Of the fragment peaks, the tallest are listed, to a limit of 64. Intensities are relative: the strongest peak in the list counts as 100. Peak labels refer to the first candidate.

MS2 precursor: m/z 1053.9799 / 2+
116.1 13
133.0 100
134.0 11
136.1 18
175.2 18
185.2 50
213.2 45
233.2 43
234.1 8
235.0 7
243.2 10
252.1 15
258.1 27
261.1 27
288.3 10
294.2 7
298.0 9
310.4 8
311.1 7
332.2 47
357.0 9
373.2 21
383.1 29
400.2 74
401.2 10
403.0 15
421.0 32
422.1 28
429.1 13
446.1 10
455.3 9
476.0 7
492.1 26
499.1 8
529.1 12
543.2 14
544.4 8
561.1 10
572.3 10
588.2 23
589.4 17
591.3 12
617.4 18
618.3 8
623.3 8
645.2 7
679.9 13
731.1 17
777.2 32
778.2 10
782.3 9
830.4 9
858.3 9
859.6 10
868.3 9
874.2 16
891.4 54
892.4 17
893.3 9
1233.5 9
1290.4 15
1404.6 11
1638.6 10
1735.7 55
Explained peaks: y1 = 175.2 | y3 = 400.2 | y5 = 617.4 | y6 = 777.2 | y7 = 891.4 | y11(2+) = 645.2 | b2 = 213.2 | b3 = 373.2 | y4-NH3 = 543.2 | b8-NH3 = 858.3 | a2 = 185.2 | immonium Y = 136.1 | y3 13C = 401.2 | y5 13C = 618.3 | y6 13C = 778.2 | y7 13C = 892.4
Best hit: IVC(+57.02)PYANGIDINC(+57.02)GC(+57.02)PQR, 0.90
Chemical formula: C87H139N27O28S3
Calculated mass: 2105.9445 Da
Error: +0.4 ppm
Backbone bonds with an ion: 8 of 17
Observed mass: 2105.945 Da

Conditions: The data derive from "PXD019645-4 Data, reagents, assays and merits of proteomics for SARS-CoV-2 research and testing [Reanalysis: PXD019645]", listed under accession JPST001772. The digest was prepared with trypsin. MS used: Orbitrap Fusion Lumos. Fragment tolerance: 0.5 m/z.